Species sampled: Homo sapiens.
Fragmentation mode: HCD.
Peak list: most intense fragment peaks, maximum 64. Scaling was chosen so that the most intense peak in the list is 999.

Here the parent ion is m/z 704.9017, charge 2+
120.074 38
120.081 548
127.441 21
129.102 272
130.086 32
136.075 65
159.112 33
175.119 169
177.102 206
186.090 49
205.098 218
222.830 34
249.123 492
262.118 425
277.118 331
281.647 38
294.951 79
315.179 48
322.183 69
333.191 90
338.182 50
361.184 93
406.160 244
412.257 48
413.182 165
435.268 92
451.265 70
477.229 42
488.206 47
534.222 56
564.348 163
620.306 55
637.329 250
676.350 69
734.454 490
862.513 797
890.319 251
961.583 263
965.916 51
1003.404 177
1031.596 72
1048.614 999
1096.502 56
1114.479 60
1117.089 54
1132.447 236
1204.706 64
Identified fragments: 120.081 is imm F; 136.075 is imm Y; 175.119 is y1; 262.118 is b2; 333.191 is a3; 338.182 is y2; 361.184 is b3; 412.257 is int. QGII; 451.265 is y3; 564.348 is y4; 734.454 is y6; 862.513 is y7; 961.583 is y8; 1031.596 is y9-NH3; 1048.614 is y9
Interpretation: FNVSVQGIIIYR - 99%
Mods: none
Error: +1.0 ppm
Matched intensity: 52%
Bond coverage: 9 of 11